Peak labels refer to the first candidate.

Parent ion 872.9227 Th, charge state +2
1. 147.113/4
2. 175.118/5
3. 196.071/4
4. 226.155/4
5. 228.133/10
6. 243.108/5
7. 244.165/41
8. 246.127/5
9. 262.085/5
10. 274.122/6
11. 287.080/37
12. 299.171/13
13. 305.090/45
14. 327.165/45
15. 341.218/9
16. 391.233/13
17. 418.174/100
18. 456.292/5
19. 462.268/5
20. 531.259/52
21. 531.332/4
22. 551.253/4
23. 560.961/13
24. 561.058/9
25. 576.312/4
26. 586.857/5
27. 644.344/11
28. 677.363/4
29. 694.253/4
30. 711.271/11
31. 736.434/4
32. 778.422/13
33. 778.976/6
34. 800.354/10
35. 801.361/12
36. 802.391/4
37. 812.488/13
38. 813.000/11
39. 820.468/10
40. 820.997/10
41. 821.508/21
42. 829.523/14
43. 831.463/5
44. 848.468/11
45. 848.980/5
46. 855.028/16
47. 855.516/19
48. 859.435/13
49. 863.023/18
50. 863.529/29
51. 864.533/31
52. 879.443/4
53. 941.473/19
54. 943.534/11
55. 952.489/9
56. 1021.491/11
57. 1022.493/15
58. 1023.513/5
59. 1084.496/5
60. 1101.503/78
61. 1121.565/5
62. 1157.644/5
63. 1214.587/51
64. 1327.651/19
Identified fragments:
y1 +K	147.113
y2 +P	244.165
y3 +F	391.233
y4 +A	462.268
y5 +N	576.312
y6 +T	677.363
y8 +YT	941.473
y9 +C(cam)	1101.503
y9 2+	551.253
y10 +I	1214.587
b2 +(carb)-TC(cam)	305.090
b3 +L	418.174
b4 +L	531.259
b5 +I	644.344
y2-H2O	226.155
b2-H2O	287.080
C(cam)L-CO internal	246.127
C(cam)L internal	274.122
Top hit: (carb)-TC(cam)LLIC(cam)YTTNAFPK (high)
Chemical formula: C77H121N19O23S2
Error: -0.9 ppm
Backbone bonds with an ion: 11 of 13
Protein: Rho-related GTP-binding protein RhoG (RHOG, P84095)
Taxon: Homo sapiens
Neutral mass: 1743.831 Da
Residues the ladder does not order: T1-C2, Y7-T8

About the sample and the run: The sample comes from Homo sapiens. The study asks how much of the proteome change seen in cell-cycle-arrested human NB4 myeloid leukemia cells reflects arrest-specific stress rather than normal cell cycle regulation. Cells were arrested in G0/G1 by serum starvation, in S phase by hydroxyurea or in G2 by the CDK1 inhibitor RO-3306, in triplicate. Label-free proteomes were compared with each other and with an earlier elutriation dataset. Sample details: strain: NB4; material: cells; medium: RPMI-1640; method: label-free nanoLC-MS/MS, Q Exactive, Top10 HCD. Digest: trypsin. Note that fragmentation was by HCD.